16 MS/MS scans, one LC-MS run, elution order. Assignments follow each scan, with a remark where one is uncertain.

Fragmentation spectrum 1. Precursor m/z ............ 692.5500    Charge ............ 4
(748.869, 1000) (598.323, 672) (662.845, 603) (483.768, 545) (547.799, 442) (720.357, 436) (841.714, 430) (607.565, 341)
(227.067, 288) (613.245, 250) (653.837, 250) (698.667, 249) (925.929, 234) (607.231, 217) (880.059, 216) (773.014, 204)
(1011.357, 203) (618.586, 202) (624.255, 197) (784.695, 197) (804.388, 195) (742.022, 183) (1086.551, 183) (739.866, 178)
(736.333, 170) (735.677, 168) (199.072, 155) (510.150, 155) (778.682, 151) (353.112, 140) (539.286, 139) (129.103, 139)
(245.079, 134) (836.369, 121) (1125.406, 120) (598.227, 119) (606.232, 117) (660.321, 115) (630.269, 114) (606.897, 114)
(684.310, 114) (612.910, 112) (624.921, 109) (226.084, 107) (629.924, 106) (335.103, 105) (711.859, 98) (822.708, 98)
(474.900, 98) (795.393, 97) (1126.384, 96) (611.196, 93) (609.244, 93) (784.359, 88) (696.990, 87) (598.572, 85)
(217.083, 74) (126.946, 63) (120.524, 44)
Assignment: EDGNEEDKENQ[Ammonia-loss]GDETQGQQPPQRR [0.35]; EDGNEEDKEN[Ammonia-loss]QGDETQGQQPPQRR [0.25]; EDGN[Ammonia-loss]EEDKENQGDETQGQQPPQRR [0.15]
Localization is not certain.
Ions assigned, taking the likeliest candidate:
483.768,y_8(2+)
547.799,y_9(2+)
598.323,y_10(2+)
662.845,y_11(2+)
720.357,y_12(2+)
748.869,y_13(2+)
804.388,y_14(2+)
925.929,y_16(2+)
660.321,y_17(3+)
698.667,y_18(3+)
784.695,y_20(3+)
822.708,y_21(3+)
841.714,y_22(3+)
880.059,y_23(3+)
245.079,b_2
539.286,y_9-17(2+)
653.837,y_11-18(2+)
739.866,y_13-18(2+)
227.067,b_2-18
217.083,a_2
226.084,internal NQ[Ammonia-loss]

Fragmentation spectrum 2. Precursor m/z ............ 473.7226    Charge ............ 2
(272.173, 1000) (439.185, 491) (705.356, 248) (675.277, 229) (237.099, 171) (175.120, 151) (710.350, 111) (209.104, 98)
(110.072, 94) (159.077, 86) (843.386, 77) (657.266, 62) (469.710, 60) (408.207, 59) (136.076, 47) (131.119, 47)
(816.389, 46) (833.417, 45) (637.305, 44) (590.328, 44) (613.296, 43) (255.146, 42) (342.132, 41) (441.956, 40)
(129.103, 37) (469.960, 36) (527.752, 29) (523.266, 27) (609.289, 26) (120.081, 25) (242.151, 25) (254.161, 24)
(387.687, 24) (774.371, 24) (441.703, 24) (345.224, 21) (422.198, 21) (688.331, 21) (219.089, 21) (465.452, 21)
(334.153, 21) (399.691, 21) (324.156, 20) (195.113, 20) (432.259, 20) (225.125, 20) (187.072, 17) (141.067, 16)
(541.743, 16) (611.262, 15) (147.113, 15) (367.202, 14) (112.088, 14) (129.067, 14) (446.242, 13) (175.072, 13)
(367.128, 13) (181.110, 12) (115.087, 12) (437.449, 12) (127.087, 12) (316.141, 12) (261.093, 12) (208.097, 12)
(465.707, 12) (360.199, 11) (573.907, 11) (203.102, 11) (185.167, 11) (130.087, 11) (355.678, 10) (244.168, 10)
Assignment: [Formyl]-AHPPEDPR [0.75]
Ions assigned:
175.120,y_1
272.173,y_2
613.296,y_5
710.350,y_6
355.678,y_6(2+)
237.099,b_2
334.153,b_3
675.277,b_6
254.161,y_2-18
255.146,y_2-17
219.089,b_2-18
316.141,b_3-18
657.266,b_6-18
209.104,a_2
195.113,internal PP
324.156,internal PPE
342.132,internal PED
439.185,internal PPED
110.072,immonium H
112.088,immonium R-17

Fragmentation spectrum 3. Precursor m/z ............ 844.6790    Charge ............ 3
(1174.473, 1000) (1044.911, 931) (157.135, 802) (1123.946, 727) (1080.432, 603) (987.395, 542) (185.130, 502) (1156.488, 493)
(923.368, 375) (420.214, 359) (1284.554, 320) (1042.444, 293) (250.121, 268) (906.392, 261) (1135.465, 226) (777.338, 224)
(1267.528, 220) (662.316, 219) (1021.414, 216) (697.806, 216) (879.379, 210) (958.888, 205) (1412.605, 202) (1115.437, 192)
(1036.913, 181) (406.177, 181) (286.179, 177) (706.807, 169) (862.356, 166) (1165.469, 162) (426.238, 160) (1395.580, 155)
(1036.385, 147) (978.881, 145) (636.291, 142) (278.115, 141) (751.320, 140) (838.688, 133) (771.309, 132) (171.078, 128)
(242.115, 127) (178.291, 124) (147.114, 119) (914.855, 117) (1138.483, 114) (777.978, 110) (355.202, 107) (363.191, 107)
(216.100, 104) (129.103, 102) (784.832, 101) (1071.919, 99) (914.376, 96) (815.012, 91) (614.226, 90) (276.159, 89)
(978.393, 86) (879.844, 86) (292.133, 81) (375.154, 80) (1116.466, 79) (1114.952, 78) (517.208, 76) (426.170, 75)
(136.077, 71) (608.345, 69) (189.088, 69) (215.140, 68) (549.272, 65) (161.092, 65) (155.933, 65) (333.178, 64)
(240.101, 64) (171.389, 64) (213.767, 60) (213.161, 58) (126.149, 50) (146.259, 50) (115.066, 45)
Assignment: ALTSADGASEEQSQNDEDNQGSEK with a sodium ion in place of a proton (+21.982 Da); the site is not settled [0.90]
Ions assigned:
147.114,y_1
276.159,y_2
363.191,y_3
420.214,y_4
662.316,y_6
777.338,y_7
906.392,y_8
1021.414,y_9
1135.465,y_10
879.844,y_15(2+)
923.368,y_16(2+)
958.888,y_17(2+)
987.395,y_18(2+)
1044.911,y_19(2+)
1080.432,y_20(2+)
1123.946,y_21(2+)
1174.473,y_22(2+)
185.130,b_2
286.179,b_3
129.103,y_1-18
914.376,y_16-18(2+)
914.855,y_16-17(2+)
978.393,y_18-18(2+)
978.881,y_18-17(2+)
1036.385,y_19-17(2+)
1071.919,y_20-17(2+)
1114.952,y_21-18(2+)
1115.437,y_21-17(2+)
355.202,b_4-18
426.238,b_5-18
1165.469,b_12-17
157.135,a_2
838.688,prec-18(3+)
161.092,internal TS-28
171.078,internal TS-18
189.088,internal TS
215.140,internal LT
216.100,internal QS
375.154,internal TSAD

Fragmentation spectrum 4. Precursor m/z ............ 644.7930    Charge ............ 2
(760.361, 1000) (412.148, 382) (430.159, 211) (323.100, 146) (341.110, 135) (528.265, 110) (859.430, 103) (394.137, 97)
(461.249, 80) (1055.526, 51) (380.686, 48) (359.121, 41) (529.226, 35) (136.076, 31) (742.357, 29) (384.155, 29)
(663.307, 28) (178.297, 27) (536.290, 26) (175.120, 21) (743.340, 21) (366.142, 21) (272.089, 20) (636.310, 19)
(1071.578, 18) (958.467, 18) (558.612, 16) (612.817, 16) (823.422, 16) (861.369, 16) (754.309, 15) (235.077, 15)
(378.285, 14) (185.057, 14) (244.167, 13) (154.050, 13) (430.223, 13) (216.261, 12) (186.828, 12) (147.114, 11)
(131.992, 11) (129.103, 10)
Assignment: SN[Ammonia-loss]SSAVPSDSQAR [0.70]
Ions assigned:
175.120,y_1
461.249,y_4
663.307,y_6
760.361,y_7
380.686,y_7(2+)
859.430,y_8
430.223,y_8(2+)
185.057,b_2
272.089,b_3
359.121,b_4
430.159,b_5
529.226,b_6
742.357,y_7-18
743.340,y_7-17
341.110,b_4-18
412.148,b_5-18

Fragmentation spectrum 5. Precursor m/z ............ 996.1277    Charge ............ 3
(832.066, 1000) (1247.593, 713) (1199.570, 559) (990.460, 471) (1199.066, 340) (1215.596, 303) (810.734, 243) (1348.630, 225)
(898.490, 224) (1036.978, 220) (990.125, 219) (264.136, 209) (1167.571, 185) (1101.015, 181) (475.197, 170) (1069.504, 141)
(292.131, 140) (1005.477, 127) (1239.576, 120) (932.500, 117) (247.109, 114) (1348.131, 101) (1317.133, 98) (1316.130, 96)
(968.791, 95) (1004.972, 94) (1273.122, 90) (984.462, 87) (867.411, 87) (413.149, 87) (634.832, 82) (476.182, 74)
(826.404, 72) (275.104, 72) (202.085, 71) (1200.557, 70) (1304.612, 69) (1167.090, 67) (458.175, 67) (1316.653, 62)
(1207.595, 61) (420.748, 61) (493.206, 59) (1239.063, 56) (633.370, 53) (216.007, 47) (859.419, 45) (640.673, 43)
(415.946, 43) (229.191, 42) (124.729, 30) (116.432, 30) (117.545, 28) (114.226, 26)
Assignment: QYSNPPVQGEVM[Oxidation]EGADNQGAGEQGRPVR [0.90]
Precursor error: -0.7 ppm
Stretches of unproven order: Q1-Y2, P6-V7, G9-V11, M12-D16, N17-A20, G21-R28
Ions assigned:
898.490,y_8
634.832,y_12(2+)
1036.978,y_20(2+)
1101.015,y_21(2+)
1199.066,y_23(2+)
1247.593,y_24(2+)
1304.612,y_25(2+)
1348.131,y_26(2+)
292.131,b_2
493.206,b_4
1199.570,b_11
1215.596,y_24-64(2+)
1316.130,y_26-64(2+)
275.104,b_2-17
475.197,b_4-18
476.182,b_4-17
264.136,a_2
990.125,prec-18(3+)
990.460,prec-17(3+)
202.085,internal SN
1348.630,y_26(2+) isotope

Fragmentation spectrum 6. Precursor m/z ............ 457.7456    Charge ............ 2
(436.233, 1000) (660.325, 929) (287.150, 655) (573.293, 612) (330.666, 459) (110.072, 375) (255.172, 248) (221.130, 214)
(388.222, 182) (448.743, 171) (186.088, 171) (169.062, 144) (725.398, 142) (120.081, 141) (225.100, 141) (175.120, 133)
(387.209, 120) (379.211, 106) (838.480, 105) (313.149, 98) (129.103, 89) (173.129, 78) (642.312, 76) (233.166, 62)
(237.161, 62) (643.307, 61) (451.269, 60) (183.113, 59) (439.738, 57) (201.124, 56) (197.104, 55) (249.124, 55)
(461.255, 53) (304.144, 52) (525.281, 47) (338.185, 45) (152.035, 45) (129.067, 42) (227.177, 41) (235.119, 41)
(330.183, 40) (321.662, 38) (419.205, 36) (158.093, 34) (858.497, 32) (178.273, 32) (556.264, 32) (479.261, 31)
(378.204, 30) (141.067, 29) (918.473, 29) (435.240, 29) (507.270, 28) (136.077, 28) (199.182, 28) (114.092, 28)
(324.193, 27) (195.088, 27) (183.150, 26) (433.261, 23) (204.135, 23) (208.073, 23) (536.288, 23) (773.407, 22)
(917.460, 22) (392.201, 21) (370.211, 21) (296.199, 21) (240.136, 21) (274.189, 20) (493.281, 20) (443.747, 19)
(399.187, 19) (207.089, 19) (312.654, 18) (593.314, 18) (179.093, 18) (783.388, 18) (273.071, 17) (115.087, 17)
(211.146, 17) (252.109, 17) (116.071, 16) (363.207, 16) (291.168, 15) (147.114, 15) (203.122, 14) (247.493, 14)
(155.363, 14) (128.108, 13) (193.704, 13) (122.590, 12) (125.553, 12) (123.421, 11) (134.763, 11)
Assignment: [Formyl]-ILSHGGFR [0.85]
Precursor error: -0.4 ppm
Stretches of unproven order: G6-F7
Ions assigned:
175.120,y_1
379.211,y_3
436.233,y_4
573.293,y_5
287.150,y_5(2+)
660.325,y_6
330.666,y_6(2+)
773.407,y_7
387.209,y_7(2+)
255.172,b_2
479.261,b_4
240.136,b_4(2+)
536.288,b_5
158.093,y_1-17
419.205,y_4-17
556.264,y_5-17
642.312,y_6-18
321.662,y_6-18(2+)
378.204,y_7-18(2+)
237.161,b_2-18
324.193,b_3-18
461.255,b_4-18
114.092,a_1
227.177,a_2
451.269,a_4
448.743,prec-18(2+)
173.129,internal LS-28
183.113,internal LS-18
195.088,internal HG
197.104,internal SH-28
201.124,internal LS
207.089,internal SH-18
225.100,internal SH
252.109,internal HGG
338.185,internal LSH
110.072,immonium H
120.081,immonium F

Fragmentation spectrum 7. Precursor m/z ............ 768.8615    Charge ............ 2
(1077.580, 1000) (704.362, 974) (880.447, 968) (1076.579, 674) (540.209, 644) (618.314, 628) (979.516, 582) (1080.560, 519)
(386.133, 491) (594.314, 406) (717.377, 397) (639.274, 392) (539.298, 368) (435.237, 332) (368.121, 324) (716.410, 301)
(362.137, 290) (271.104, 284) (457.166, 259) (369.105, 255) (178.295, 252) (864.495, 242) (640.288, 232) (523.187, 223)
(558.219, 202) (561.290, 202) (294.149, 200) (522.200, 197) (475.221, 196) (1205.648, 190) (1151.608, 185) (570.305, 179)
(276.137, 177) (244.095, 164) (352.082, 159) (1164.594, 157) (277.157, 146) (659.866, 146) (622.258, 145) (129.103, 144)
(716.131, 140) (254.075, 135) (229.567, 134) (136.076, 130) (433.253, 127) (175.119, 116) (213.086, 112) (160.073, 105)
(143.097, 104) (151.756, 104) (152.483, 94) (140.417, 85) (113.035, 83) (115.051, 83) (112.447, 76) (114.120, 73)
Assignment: [Formyl]-NQDATVYVGGLDEK [0.85]
Precursor error: -1.2 ppm
Stretches of unproven order: N1-Q2, G10-K14
Ions assigned:
561.290,y_5
618.314,y_6
717.377,y_7
880.447,y_8
979.516,y_9
1080.560,y_10
1151.608,y_11
271.104,b_2
386.133,b_3
457.166,b_4
558.219,b_5
129.103,y_1-18
254.075,b_2-17
368.121,b_3-18
369.105,b_3-17
540.209,b_5-18
639.274,b_6-18
115.051,a_1
244.095,internal QD
136.076,immonium Y

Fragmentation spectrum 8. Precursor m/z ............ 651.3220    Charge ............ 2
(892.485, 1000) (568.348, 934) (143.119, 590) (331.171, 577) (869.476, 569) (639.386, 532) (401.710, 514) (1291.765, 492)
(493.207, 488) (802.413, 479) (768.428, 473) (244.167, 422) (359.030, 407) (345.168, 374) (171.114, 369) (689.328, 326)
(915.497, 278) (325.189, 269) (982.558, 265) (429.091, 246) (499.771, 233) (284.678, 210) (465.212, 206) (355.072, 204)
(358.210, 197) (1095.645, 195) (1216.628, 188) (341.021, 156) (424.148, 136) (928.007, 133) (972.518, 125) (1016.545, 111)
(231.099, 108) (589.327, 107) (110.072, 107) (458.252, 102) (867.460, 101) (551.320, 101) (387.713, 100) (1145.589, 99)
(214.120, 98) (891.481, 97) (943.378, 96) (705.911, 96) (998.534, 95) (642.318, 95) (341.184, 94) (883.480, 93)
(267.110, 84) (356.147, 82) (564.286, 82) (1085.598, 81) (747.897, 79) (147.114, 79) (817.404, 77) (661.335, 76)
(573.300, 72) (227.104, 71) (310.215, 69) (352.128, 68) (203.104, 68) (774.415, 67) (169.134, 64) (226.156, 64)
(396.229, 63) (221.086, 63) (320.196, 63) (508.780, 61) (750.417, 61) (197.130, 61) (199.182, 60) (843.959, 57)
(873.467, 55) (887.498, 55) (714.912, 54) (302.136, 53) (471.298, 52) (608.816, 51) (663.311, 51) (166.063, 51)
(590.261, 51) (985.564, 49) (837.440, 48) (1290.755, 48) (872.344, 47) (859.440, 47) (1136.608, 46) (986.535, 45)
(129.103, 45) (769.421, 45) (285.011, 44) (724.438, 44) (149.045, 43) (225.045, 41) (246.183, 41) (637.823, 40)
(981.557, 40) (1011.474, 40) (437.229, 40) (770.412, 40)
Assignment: [Formyl]-HGEIDYEAIVK [0.35]
Ions assigned:
147.114,y_1
246.183,y_2
837.440,y_7
166.063,b_1
352.128,b_3
465.212,b_4
872.344,b_7
943.378,b_8
129.103,y_1-18
642.318,prec-18(2+)
110.072,immonium H

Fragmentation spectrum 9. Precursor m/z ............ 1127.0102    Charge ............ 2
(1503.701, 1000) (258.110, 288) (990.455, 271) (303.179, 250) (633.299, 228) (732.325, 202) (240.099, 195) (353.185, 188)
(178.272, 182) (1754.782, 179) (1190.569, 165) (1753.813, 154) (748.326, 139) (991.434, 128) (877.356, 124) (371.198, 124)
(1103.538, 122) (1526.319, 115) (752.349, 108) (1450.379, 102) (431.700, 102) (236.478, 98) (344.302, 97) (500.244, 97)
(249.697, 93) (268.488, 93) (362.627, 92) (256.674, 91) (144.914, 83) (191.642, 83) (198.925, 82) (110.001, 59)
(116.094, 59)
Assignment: Q[Deamidated]QIESYPTDSILEDQSDQR [0.95]
Precursor error: -1.0 ppm
Stretches of unproven order: Q1-Q2, E4-Y6, P7-D9, L12-E13, Q15-D17, Q18-R19
Ions assigned:
303.179,y_2
633.299,y_5
748.326,y_6
990.455,y_8
1103.538,y_9
1190.569,y_10
1503.701,y_13
752.349,y_13(2+)
258.110,b_2
371.198,b_3
240.099,b_2-18
353.185,b_3-18
732.325,b_6-18

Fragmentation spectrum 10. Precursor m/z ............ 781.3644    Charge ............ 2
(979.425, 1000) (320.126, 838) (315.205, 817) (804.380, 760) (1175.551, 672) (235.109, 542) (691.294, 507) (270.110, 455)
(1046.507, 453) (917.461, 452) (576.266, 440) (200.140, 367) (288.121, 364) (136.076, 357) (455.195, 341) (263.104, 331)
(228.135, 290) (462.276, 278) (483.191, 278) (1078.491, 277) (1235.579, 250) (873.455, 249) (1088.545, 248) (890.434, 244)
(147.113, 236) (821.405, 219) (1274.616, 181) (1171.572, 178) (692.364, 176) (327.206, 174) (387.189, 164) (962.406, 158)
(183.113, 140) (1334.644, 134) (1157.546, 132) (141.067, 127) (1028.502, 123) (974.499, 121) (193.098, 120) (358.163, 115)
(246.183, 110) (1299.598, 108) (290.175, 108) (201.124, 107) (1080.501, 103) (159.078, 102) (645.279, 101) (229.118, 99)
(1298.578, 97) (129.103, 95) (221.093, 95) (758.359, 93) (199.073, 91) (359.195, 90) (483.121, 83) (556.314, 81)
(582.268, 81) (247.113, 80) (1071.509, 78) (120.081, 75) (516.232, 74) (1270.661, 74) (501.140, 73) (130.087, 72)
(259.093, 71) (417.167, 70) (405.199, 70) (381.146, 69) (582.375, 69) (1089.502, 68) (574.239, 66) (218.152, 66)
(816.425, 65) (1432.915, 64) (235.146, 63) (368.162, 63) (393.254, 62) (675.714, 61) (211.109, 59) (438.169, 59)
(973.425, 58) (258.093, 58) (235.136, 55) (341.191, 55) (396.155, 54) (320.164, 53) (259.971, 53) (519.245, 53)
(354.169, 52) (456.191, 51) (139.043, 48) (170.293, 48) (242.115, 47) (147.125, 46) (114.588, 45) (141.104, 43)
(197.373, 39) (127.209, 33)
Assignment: ASEVEEILDGNDE[Methyl]K [0.90]
Precursor error: -0.8 ppm
Stretches of unproven order: A1-S2
Ions assigned:
147.113,y_1
290.175,y_2
405.199,y_3
519.245,y_4
576.266,y_5
691.294,y_6
804.380,y_7
917.461,y_8
1046.507,y_9
1175.551,y_10
1274.616,y_11
159.078,b_2
288.121,b_3
387.189,b_4
516.232,b_5
645.279,b_6
758.359,b_7
1157.546,b_11
129.103,y_1-18
130.087,y_1-17
1028.502,y_9-18
141.067,b_2-18
270.110,b_3-18
359.195,a_4
358.163,internal EVE

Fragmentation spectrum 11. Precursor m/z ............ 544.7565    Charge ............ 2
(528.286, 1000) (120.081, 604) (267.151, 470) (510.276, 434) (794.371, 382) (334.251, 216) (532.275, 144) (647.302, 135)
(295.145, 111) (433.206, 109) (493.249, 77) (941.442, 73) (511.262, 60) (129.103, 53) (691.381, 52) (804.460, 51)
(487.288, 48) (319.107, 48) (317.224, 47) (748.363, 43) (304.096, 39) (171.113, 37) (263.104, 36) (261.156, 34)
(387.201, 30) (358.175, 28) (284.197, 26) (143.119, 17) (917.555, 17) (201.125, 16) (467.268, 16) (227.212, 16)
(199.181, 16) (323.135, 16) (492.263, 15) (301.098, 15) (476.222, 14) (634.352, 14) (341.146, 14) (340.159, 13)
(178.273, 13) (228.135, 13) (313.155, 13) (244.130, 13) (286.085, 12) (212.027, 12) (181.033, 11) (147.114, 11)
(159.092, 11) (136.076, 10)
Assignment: FFFDVGS[Formyl]NK [0.90]
Precursor error: +0.9 ppm
Stretches of unproven order: G6-S7
Ions assigned:
147.114,y_1
261.156,y_2
433.206,y_4
532.275,y_5
647.302,y_6
794.371,y_7
941.442,y_8
295.145,b_2
129.103,y_1-18
244.130,y_2-17
358.175,y_3-18
267.151,a_2
263.104,internal FD
120.081,immonium F

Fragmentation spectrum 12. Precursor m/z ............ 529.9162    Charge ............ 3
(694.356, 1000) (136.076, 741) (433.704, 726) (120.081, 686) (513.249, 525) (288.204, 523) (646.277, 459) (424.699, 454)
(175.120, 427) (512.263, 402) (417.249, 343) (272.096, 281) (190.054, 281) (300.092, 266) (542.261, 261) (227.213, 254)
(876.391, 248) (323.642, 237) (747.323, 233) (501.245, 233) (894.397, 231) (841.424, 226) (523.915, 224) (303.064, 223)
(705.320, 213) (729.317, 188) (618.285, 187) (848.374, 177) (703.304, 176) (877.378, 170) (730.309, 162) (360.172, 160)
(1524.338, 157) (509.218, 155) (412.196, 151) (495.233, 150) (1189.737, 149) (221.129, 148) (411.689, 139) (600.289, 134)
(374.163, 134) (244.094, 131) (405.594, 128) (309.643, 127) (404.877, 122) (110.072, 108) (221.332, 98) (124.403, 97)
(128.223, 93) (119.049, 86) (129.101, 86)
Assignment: KGMWS[Formyl]EGNGSHTIR [0.30]
Ions assigned:
175.120,y_1
288.204,y_2
841.424,y_8
730.309,y_13(2+)
618.285,b_5
309.643,b_5(2+)
747.323,b_6
374.163,b_6(2+)
729.317,b_6-18
523.915,prec-18(3+)
110.072,immonium H

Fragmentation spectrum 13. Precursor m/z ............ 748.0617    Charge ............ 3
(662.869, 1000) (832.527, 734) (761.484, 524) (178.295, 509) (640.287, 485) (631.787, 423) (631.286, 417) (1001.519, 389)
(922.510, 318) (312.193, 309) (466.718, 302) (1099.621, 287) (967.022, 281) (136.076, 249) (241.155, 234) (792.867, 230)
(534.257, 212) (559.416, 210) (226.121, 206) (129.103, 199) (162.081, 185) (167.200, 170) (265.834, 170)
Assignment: [Formyl]-IVASSHDHGYTTLATSVTLLK [0.35]
Ions assigned:
761.484,y_7
832.527,y_8
1001.519,y_19(2+)
241.155,b_2
312.193,b_3
466.718,b_9(2+)
129.103,y_1-18
640.287,b_12-18(2+)
136.076,immonium Y

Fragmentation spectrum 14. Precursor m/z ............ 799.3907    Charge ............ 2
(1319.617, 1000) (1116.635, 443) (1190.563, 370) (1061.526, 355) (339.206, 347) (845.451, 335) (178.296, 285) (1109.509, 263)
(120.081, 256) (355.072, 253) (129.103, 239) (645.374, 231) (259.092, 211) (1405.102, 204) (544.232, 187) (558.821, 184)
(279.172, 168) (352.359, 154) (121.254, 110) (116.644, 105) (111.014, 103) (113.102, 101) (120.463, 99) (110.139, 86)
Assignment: not identified

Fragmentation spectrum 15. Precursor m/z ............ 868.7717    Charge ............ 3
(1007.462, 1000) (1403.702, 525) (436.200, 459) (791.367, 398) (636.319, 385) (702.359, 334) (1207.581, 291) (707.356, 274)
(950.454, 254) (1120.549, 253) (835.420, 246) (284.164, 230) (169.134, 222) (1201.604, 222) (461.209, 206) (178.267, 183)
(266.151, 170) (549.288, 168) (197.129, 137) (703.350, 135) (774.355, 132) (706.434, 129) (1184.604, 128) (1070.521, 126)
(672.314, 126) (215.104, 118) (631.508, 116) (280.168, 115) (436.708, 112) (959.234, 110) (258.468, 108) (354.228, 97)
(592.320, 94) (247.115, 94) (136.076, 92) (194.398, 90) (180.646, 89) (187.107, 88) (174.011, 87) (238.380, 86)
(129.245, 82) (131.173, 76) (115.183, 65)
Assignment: DVVM[Oxidation]TQTPLSLPVSLGDQASISC[Carbamidomethyl]R[Methyl] [0.90]
Precursor error: -0.1 ppm
Stretches of unproven order: D1-V2, V3-M4, T5-T7, P8-L11, P12-V13, S22-R24
Ions assigned:
436.200,y_3
549.288,y_4
636.319,y_5
707.356,y_6
835.420,y_7
950.454,y_8
1007.462,y_9
1120.549,y_10
1207.581,y_11
1403.702,y_13
702.359,y_13(2+)
215.104,b_2
461.209,b_4
791.367,b_7
672.314,b_6-18
1070.521,b_10-18
1184.604,b_11-17
187.107,a_2
169.134,internal PV-28
197.129,internal PV
247.115,internal VM[Oxidation]
266.151,internal PVS-18
284.164,internal PVS

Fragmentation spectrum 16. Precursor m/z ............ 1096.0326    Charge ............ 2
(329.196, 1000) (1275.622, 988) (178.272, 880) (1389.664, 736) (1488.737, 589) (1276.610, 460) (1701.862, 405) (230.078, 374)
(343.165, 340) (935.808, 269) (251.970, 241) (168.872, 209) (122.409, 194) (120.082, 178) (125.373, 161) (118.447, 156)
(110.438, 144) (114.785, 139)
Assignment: DNLFGGVVNPNE[Methyl]VFC[Carbamidomethyl]SVPGR [0.35]
Ions assigned:
329.196,y_3
1275.622,y_11
1389.664,y_12
1488.737,y_13
1701.862,y_16
230.078,b_2
343.165,b_3
120.082,immonium F

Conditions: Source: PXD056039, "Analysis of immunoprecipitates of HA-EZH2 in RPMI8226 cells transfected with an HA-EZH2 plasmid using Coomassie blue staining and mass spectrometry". Sample: Homo sapiens. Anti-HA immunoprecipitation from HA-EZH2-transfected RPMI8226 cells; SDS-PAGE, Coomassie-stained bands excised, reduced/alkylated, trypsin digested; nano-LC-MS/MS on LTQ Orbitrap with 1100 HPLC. The digestion used trypsin. Fragmentation by HCD; spectra measured on LTQ Orbitrap.